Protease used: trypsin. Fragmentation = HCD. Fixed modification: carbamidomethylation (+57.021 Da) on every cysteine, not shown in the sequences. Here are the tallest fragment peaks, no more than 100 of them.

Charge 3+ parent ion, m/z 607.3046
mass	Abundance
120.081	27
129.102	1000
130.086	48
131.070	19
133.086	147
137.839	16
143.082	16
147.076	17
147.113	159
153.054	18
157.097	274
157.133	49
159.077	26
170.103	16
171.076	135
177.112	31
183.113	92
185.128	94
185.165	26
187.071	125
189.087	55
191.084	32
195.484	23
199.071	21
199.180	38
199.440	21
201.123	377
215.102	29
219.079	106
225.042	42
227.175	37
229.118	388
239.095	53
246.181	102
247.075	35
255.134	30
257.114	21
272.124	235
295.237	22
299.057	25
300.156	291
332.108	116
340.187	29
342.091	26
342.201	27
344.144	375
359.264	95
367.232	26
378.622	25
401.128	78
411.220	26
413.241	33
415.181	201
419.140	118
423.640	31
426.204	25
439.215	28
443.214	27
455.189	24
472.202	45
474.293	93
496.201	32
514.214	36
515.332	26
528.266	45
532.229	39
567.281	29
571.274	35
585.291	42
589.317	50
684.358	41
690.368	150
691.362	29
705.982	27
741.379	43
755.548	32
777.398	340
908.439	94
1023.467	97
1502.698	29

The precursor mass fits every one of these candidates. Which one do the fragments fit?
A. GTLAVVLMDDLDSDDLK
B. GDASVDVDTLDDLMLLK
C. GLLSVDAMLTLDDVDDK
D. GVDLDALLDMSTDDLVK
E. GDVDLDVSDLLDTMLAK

D, i.e. GVDLDALLDMSTDDLVK. Per candidate, the matched b and y ions number 2 for A, 1 for B, 2 for C, 13 for D and 2 for E.

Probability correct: 99%
Fragment assignments: {"y1": 147.113, "y2": 246.181, "y3": 359.264, "y4": 474.293, "y5": 589.317, "y6": 690.368, "y7": 777.398, "y8": 908.439, "y9": 1023.467, "b2": 157.097, "b3": 272.124, "b6": 571.274, "b7": 684.358, "y1-NH3": 130.086, "a2": 129.102, "int. AL-CO": 157.133, "int. DA-CO": 159.077, "int. ST-H2O": 171.076, "int. AL": 185.128, "int. DA": 187.071, "int. ST": 189.087, "int. MS-CO": 191.084, "int. LL-CO": 199.180, "int. DL-CO": 201.123, "int. VD": 215.102, "int. MS": 219.079, "int. LL": 227.175, "int. DL": 229.118, "int. DM": 247.075, "int. LDA": 300.156, "int. TDD": 332.108, "int. LLD": 342.201, "int. DLD": 344.144, "int. LDAL": 413.241, "int. DLDA": 415.181, "int. STDD": 419.140, "int. VDLD": 443.214}